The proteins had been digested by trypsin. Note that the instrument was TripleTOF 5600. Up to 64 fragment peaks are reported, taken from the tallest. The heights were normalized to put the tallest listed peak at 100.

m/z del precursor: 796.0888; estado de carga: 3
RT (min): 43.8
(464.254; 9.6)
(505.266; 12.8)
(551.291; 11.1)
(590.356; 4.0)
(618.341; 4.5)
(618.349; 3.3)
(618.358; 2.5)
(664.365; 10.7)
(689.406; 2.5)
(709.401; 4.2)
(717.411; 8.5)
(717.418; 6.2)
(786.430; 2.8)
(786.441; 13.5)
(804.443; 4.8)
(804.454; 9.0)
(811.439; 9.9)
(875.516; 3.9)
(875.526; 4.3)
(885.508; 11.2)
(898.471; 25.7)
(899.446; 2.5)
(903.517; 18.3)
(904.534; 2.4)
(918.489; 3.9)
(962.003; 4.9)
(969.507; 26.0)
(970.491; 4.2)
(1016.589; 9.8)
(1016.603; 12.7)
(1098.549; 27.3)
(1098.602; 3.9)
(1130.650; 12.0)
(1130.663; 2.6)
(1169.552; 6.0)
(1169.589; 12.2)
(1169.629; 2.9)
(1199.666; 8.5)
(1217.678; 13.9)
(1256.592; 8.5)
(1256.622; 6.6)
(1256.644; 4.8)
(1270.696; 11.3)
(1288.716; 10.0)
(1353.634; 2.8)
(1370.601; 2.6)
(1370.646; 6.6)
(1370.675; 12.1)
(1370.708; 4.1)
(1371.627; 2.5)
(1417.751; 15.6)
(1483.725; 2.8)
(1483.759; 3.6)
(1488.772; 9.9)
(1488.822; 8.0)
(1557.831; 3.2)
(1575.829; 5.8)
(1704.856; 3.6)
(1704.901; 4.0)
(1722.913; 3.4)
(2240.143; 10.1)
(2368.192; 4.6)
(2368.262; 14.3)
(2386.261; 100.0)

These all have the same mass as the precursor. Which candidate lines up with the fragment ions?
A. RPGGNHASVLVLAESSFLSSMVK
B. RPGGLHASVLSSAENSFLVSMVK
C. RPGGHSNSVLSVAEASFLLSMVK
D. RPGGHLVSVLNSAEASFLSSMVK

Option D.

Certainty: 99%
Annotated peaks: 464.254: y4, 551.291: y5, 664.365: y6, 811.439: y7, 898.471: y8, 969.507: y9, 1098.549: y10, 1169.589: y11, 1256.622: y12, 1370.675: y13, 1483.759: y14, 505.266: b5, 618.349: b6, 717.418: b7, 804.443: b8, 903.517: b9, 1016.603: b10, 1130.650: b11, 1217.678: b12, 1288.716: b13, 1417.751: b14, 1488.772: b15, 1575.829: b16, 1722.913: b17, 918.489: b18 2+, 962.003: b19 2+, 2240.143: b22, 1353.634: y13-NH3, 786.441: b8-H2O, 885.508: b9-H2O, 1199.666: b12-H2O, 1270.696: b13-H2O, 1557.831: b16-H2O, 1704.901: b17-H2O, 590.356: a6, 875.526: a9, 2386.261: precursor